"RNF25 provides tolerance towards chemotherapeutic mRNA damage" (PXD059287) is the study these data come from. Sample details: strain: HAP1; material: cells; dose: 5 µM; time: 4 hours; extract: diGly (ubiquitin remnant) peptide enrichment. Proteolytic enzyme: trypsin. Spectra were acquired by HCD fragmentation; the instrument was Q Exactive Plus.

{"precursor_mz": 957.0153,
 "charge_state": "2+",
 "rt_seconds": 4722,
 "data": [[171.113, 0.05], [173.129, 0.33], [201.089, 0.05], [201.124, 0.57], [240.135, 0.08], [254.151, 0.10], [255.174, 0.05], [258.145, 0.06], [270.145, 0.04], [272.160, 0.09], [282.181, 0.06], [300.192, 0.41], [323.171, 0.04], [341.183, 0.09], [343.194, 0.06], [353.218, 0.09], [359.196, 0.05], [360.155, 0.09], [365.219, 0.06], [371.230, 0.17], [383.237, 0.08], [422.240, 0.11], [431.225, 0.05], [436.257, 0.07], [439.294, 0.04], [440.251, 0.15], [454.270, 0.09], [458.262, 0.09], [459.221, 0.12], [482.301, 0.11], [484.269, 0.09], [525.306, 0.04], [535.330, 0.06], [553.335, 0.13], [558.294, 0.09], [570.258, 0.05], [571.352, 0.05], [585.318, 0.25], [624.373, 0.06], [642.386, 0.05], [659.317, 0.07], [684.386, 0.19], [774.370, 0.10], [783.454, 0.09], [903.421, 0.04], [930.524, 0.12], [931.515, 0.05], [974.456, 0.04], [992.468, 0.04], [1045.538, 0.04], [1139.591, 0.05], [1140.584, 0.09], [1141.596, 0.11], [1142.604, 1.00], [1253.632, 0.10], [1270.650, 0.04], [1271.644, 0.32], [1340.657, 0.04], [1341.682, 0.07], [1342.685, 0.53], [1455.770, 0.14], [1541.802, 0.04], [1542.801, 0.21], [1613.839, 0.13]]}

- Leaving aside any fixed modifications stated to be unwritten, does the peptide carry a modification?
  Yes, the peptide bears a SILAC label on K18.

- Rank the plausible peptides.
  SLVASLAEPDFVVTDFAK(+4)
Match confidence: 0.99
Close rivals: nothing close

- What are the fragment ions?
  m/z 484.269: y(4)
m/z 585.318: y(5)
m/z 684.386: y(6)
m/z 783.454: y(7)
m/z 930.524: y(8)
m/z 1142.604: y(10)
m/z 1271.644: y(11)
m/z 1342.685: y(12)
m/z 1455.770: y(13)
m/z 1542.801: y(14)
m/z 1613.839: y(15)
m/z 201.124: b(2)
m/z 300.192: b(3)
m/z 371.230: b(4)
m/z 458.262: b(5)
m/z 571.352: b(6)
m/z 642.386: b(7)
m/z 1253.632: y(11)-H2O
m/z 282.181: b(3)-H2O
m/z 353.218: b(4)-H2O
m/z 440.251: b(5)-H2O
m/z 553.335: b(6)-H2O
m/z 624.373: b(7)-H2O
m/z 173.129: a(2)
m/z 171.113: int VA
m/z 201.089: int AE
m/z 240.135: int VAS-H2O
m/z 254.151: int ASL-H2O
m/z 258.145: int VAS
m/z 272.160: int ASL
m/z 360.155: int PDF
m/z 459.221: int PDFV
m/z 558.294: int PDFVV

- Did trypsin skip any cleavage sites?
  No site was missed.

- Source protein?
  Ubiquitin-like modifier-activating enzyme 1 (UBA1, P22314), residues 305 to 322.